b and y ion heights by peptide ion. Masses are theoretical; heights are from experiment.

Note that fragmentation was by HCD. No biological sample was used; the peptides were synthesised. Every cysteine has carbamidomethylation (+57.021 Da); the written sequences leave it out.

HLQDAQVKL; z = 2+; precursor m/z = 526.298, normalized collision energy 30
132.102,"0.06" = y1
251.150,"0.58" = b2
260.197,"0.64" = y2
283.140,"0.03" = b5(2+)
347.169,"0.10" = b6(2+)
359.265,"0.07" = y3
379.209,"0.06" = b3
494.236,"0.24" = b4
558.361,"0.10" = y5
565.273,"0.19" = b5
673.388,"0.05" = y6
693.331,"0.76" = b6
792.400,"1.00" = b7
801.446,"0.37" = y7
914.531,"0.24" = y8

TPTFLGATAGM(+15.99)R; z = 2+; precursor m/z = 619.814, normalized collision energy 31
175.119,"0.06" = y1
199.108,"0.49" = b2
300.155,"0.21" = b3
379.176,"0.07" = y3
396.705,"0.02" = y8(2+)
447.224,"0.26" = b4
450.213,"0.09" = y4
470.239,"0.02" = y9(2+)
551.261,"0.18" = y5
560.308,"0.11" = b5
569.290,"0.19" = y11(2+)
617.329,"0.02" = b6
622.298,"0.16" = y6
679.319,"1.00" = y7
688.366,"0.02" = b7
792.403,"0.45" = y8
939.472,"0.21" = y9
1040.519,"0.17" = y10
1137.572,"0.01" = y11

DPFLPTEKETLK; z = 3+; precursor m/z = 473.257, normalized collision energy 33
147.113,"0.11" = y1
213.087,"0.10" = b2
260.197,"0.02" = y2
309.695,"0.01" = y5(2+)
360.155,"0.10" = b3
361.245,"0.04" = y3
424.740,"0.05" = y7(2+)
473.266,"1.00" = y8(2+)
490.287,"0.06" = y4
529.808,"0.20" = y9(2+)
603.342,"0.05" = y10(2+)
618.382,"0.08" = y5
747.425,"0.09" = y6
848.472,"0.13" = y7
945.525,"0.28" = y8

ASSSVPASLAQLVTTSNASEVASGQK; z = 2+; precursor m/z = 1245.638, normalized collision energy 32
147.113,"0.03" = y1
159.076,"0.12" = b2
246.108,"0.03" = b3
275.171,"0.04" = y2
332.193,"0.16" = y3
333.140,"0.13" = b4
419.225,"0.42" = y4
432.209,"0.16" = b5
490.262,"0.54" = y5
529.262,"0.02" = b6
589.330,"0.32" = y6
600.299,"0.03" = b7
718.373,"0.14" = y7
746.386,"0.02" = y15(2+)
800.415,"0.04" = b9
805.405,"0.30" = y8
871.452,"0.05" = b10
876.442,"0.19" = y9
981.511,"0.06" = y20(2+)
990.485,"0.23" = y10
999.511,"0.05" = b11
1030.037,"0.21" = y21(2+)
1077.517,"0.45" = y11
1112.595,"0.07" = b12
1178.565,"0.38" = y12
1211.663,"0.02" = b13
1279.612,"1.00" = y13
1378.681,"0.63" = y14
1491.765,"0.32" = y15
1619.823,"0.18" = y16
1690.861,"0.26" = y17
1803.945,"0.08" = y18
1962.014,"0.03" = y20

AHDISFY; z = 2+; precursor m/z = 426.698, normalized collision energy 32
182.081,"1.00" = y1
209.103,"0.52" = b2
324.130,"0.71" = b3
329.150,"0.12" = y2
437.214,"0.19" = b4
524.246,"0.21" = b5
671.315,"0.06" = b6

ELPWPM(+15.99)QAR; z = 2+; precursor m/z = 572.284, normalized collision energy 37
175.119,"0.08" = y1
243.134,"0.08" = b2
246.156,"0.02" = y2
309.655,"0.19" = y5(2+)
374.215,"0.05" = y3
402.695,"0.04" = y6(2+)
451.221,"0.04" = y7(2+)
521.250,"0.05" = y4
618.303,"1.00" = y5
804.382,"0.09" = y6
901.435,"0.11" = y7

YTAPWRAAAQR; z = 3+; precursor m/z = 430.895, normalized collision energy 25
175.119,"0.02" = y1
265.118,"0.09" = b2
429.738,"0.03" = y7(2+)
478.265,"0.50" = y8(2+)
513.783,"1.00" = y9(2+)
564.307,"0.69" = y10(2+)

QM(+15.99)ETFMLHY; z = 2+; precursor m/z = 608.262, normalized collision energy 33
182.081,"0.11" = y1
276.101,"0.06" = b2
319.140,"1.00" = y2
355.670,"0.01" = y5(2+)
432.224,"0.23" = y3
517.725,"0.06" = b8(2+)
544.233,"0.01" = y8(2+)
563.265,"0.23" = y4
653.260,"0.02" = b5
710.333,"0.27" = y5
784.300,"0.03" = b6
811.381,"0.18" = y6
940.423,"0.24" = y7
1087.459,"0.03" = y8

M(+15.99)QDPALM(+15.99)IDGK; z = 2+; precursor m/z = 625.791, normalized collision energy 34
147.113,"0.11" = y1
204.134,"0.45" = y2
276.101,"0.53" = b2
319.161,"0.32" = y3
391.128,"0.57" = b3
430.731,"0.17" = y8(2+)
432.245,"0.25" = y4
579.281,"0.32" = y5
672.302,"0.08" = b6
692.365,"0.19" = y6
763.402,"0.14" = y7
860.455,"1.00" = y8
975.482,"0.29" = y9

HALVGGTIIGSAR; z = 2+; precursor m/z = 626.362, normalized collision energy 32
175.119,"0.05" = y1
209.103,"1.00" = b2
322.187,"0.34" = b3
390.210,"0.04" = y4
421.256,"0.18" = b4
478.277,"0.03" = b5
503.294,"0.04" = y5
616.378,"0.04" = y6
636.346,"0.01" = b7
717.425,"0.03" = y7
749.430,"0.02" = b8
774.447,"0.11" = y8
831.468,"0.72" = y9
930.537,"0.58" = y10
1043.621,"0.93" = y11
1114.658,"0.37" = y12

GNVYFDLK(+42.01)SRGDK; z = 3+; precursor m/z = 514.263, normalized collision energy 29
136.074,"0.15" = imm. Y
147.113,"0.05" = y1
172.072,"0.37" = b2
271.140,"0.10" = b3
366.704,"0.02" = y6(2+)
423.246,"0.16" = y7(2+)
434.203,"0.02" = b4
480.759,"0.21" = y8(2+)
554.293,"0.98" = y9(2+)
562.294,"0.08" = y5
635.825,"1.00" = y10(2+)
685.359,"0.31" = y11(2+)
732.400,"0.09" = y6
845.484,"0.08" = y7
960.511,"0.12" = y8
979.488,"0.01" = b8
1107.579,"0.04" = y9

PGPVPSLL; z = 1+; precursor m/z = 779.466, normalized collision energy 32
155.081,"0.21" = b2
245.186,"0.10" = y2
252.134,"0.30" = b3
332.218,"0.05" = y3
351.203,"0.98" = b4
429.271,"1.00" = y4
448.255,"0.09" = b5
528.339,"0.02" = y5
535.287,"0.06" = b6
625.392,"0.09" = y6
648.372,"0.13" = b7
682.413,"0.04" = y7

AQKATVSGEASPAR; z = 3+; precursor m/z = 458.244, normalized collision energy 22
172.108,"0.15" = y3(2+)
175.119,"0.03" = y1
200.103,"0.15" = b2
215.624,"0.10" = y4(2+)
246.156,"0.03" = y2
251.143,"0.07" = y5(2+)
300.179,"0.03" = b6(2+)
315.664,"0.04" = y6(2+)
328.198,"0.02" = b3
343.209,"0.57" = y3
343.695,"0.07" = b7(2+)
344.175,"0.05" = y7(2+)
372.206,"0.06" = b8(2+)
387.691,"0.15" = y8(2+)
399.235,"0.03" = b4
430.241,"0.84" = y4
436.727,"0.35" = b9(2+)
437.225,"0.17" = y9(2+)
472.246,"0.15" = b10(2+)
500.283,"0.10" = b5
501.278,"1.00" = y5
515.762,"0.09" = b11(2+)
587.315,"0.34" = y12(2+)
599.351,"0.26" = b6
630.321,"0.17" = y6
651.344,"0.04" = y13(2+)
686.383,"0.11" = b7
687.342,"0.25" = y7
743.405,"0.10" = b8
774.374,"0.15" = y8
872.447,"0.11" = b9
873.442,"0.05" = y9
943.484,"0.02" = b10